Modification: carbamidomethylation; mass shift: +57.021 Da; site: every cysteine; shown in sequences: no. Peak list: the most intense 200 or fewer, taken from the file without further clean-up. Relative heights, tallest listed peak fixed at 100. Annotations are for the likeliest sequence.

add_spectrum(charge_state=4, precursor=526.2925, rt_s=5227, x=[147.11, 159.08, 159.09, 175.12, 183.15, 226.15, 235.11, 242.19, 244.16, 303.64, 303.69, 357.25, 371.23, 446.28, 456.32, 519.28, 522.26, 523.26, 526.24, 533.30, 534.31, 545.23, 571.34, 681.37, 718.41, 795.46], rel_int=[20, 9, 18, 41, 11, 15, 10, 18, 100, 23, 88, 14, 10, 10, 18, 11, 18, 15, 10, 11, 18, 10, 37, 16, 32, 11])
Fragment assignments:
- y1, 147.11
- y2, 244.16
- y3, 357.25
- y4, 456.32
- y5, 571.34
- y6, 718.41
- b2, 242.19
- b3, 371.23
- y2-H2O, 226.15
Peptide call: LKEIKQMEVDGIFDVLPK
Match probability: 90%
Monoisotopic mass: 2101.1493 Da
Intensity explained: 44%
Bonds covered: 8 of 17
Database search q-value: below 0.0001
Source protein: Small ribosomal subunit protein uS2 (rpsB, Q8DS11)
Precursor neutral mass: 2101.141 Da
Stretches of unproven order: L1-K2, I4-I12

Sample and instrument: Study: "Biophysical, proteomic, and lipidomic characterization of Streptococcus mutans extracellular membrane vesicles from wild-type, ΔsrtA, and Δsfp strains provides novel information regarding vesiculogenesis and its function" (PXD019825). The sample derives from Streptococcus mutans serotype C. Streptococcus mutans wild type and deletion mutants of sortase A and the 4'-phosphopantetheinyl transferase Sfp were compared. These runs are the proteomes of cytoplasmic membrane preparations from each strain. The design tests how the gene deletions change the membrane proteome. Sample conditions: material: cytoplasmic membrane; medium: Terleckyj defined medium; genotype: wild type. Protein digestion was performed with trypsin. Acquisition instrument: Q Exactive HF.